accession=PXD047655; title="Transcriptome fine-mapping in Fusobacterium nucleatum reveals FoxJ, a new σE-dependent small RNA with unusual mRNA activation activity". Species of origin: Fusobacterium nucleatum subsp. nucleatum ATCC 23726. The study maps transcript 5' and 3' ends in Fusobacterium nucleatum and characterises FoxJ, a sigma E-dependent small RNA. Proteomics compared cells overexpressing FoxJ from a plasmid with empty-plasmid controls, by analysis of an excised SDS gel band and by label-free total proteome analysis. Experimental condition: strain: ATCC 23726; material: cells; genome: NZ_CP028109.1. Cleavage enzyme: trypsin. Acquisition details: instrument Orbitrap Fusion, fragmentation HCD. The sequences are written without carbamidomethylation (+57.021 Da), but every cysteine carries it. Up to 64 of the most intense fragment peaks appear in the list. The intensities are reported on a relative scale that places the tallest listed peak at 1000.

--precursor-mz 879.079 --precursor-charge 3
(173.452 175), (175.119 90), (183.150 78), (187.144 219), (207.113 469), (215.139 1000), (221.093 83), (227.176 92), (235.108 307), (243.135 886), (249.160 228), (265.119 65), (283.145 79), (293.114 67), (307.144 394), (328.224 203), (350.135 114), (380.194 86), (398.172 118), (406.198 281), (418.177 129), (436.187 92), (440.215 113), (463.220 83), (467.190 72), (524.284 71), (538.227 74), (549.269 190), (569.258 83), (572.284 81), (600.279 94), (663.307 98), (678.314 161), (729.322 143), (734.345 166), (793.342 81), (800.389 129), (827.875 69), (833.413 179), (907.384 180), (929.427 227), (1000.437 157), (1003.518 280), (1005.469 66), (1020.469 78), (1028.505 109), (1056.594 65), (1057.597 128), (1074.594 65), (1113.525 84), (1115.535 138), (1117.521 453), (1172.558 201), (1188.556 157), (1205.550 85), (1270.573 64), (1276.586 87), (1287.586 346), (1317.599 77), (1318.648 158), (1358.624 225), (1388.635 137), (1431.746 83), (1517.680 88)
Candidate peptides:
* LEYIGYELHEAEAPLNDELECK (99%)
Explained intensity: 48%
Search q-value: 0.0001
Protein's organism: Fusobacterium nucleatum
Neutral mass: 2634.215 Da
Residues whose order the peaks leave open: L1-E2, I4-L8, C21-K22
Fragment ions: 215.139 (a2+) | 221.093 (internal-GY) | 243.135 (b2+) | 265.119 (internal-EY-CO) | 293.114 (internal-EY) | 307.144 (y2+) | 350.135 (internal-GYE) | 380.194 (internal-ELH) | 406.198 (b3+) | 418.177 (y3-H2O+) | 436.187 (y3+) | 440.215 (internal-PLND) | 463.220 (internal-EYIG) | 467.190 (internal-HEAE) | 549.269 (y4+) | 569.258 (internal-PLNDE) | 678.314 (y5+) | 793.342 (y6+) | 827.875 (y14++) | 907.384 (y7+) | 1020.469 (y8+) | 1117.521 (y9+) | 1188.556 (y10+) | 1317.599 (y11+) | 1388.635 (y12+) | 1517.680 (y13+)
Further peaks fit a co-eluting peptide: TIILSDIGIVANSNNSK [z=2] - 328.224 (b3+) | 663.307 (y6+) | 734.345 (y7+) | 833.413 (y8+) | 1003.518 (y10+) | 1431.746 (y14+)